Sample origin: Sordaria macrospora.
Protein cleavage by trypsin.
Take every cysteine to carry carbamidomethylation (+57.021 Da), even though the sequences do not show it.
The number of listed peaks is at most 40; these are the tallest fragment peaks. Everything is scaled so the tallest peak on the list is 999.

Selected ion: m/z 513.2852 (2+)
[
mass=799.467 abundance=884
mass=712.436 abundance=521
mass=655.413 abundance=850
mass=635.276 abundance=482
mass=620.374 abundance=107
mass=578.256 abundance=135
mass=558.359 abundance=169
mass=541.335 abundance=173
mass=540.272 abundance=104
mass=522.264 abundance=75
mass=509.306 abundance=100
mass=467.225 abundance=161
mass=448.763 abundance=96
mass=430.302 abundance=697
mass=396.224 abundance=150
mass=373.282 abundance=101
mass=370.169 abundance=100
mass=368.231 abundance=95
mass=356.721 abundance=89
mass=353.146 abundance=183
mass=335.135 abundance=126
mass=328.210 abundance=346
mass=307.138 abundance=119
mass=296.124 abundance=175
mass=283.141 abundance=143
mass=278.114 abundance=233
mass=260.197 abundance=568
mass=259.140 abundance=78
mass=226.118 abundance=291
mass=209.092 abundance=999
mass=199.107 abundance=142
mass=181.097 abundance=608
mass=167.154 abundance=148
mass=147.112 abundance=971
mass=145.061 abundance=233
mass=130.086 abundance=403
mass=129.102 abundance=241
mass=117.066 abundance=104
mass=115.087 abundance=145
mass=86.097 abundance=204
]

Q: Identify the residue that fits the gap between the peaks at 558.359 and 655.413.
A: gap=97.054; residue=proline (P); residue mass=97.053

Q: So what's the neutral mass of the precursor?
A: (m/z − 1.00728) × 2 = 1024.556 Da.

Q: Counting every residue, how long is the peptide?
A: The peptide is 10 residues long.

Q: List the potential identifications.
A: EPSGPQGIIK
P(correct): 99%

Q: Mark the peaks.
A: 209.092 b2-18; 147.112 y1; 799.467 y8; 655.413 y6; 430.302 y4; 260.197 y2; 712.436 y7; 635.276 b7-18; 130.086 y1-17; 328.210 y6^2; 226.118 int(PQ); 129.102 y1-18; 145.061 int(SG); 86.097 imm. L/I; 353.146 b4-18; 296.124 b3-18; 541.335 y5-17; 558.359 y5; 467.225 int(PSGPQ); 396.224 int(PQGI); 283.141 int(GPQ); 199.107 a2; 578.256 b6-18; 117.066 int(SG-28); 373.282 y3; 370.169 int(SGPQ); 509.306 int(PQGII); 448.763 y9^2; 356.721 y7^2

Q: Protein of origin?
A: IMP-specific 5'-nucleotidase 1 (SMACR_05391, A0A8S8ZNF0), residues 372 to 381.

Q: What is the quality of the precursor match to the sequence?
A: m/z (calc) = 513.2849; error = +0.5 ppm.